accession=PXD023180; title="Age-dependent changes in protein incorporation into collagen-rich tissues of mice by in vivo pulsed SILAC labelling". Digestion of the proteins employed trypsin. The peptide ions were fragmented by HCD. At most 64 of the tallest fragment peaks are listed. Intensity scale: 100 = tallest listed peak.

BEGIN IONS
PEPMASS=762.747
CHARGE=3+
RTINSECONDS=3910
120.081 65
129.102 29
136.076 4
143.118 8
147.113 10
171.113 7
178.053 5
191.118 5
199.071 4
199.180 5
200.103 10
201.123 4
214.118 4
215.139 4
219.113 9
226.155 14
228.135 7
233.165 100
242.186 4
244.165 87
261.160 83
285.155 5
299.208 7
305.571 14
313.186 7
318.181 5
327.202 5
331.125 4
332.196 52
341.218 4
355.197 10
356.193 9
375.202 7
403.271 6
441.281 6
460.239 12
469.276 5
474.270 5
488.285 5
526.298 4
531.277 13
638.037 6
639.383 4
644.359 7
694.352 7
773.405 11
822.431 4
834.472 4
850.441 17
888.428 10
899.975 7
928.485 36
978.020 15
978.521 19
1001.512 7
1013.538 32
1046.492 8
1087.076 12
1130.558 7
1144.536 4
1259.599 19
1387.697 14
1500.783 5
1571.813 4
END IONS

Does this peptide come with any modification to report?
None.

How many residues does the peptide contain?
It has 22 residues.

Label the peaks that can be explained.
- 147.113: y1
- 244.165: y2
- 460.239: y4
- 531.277: y5
- 773.405: y7
- 888.428: y8
- 1001.512: y9
- 1130.558: y10
- 1259.599: y11
- 1387.697: y12
- 694.352: y12(2+)
- 1500.783: y13
- 1571.813: y14
- 850.441: y16(2+)
- 899.975: y17(2+)
- 928.485: y18(2+)
- 978.020: y19(2+)
- 1013.538: y20(2+)
- 1087.076: y21(2+)
- 261.160: b2
- 332.196: b3
- 488.285: b5
- 129.102: y1-18
- 226.155: y2-18
- 355.197: y3-18
- 233.165: a2
- 143.118: internal AV-28
- 171.113: internal AV
- 191.118: internal FA-28
- 200.103: internal GAA
- 214.118: internal GVG
- 219.113: internal FA
- 228.135: internal AVG
- 242.186: internal LK
- 285.155: internal GVGA
- 313.186: internal VGVG
- 318.181: internal FAV
- 327.202: internal AVGV
- 375.202: internal FAVG
- 120.081: imm(F)
- 978.521: y19(2+)+i

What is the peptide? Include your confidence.
IFAVGVGAALKEELDEIASEPK
Conf.: 0.99
Other possibilities: nothing close

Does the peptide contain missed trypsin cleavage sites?
The count is 1, after K11.

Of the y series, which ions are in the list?
y1, y2, y4, y5, y7, y8, y9, y10, y11, y12, y13, y14, y16, y17, y18, y19, y20 and y21.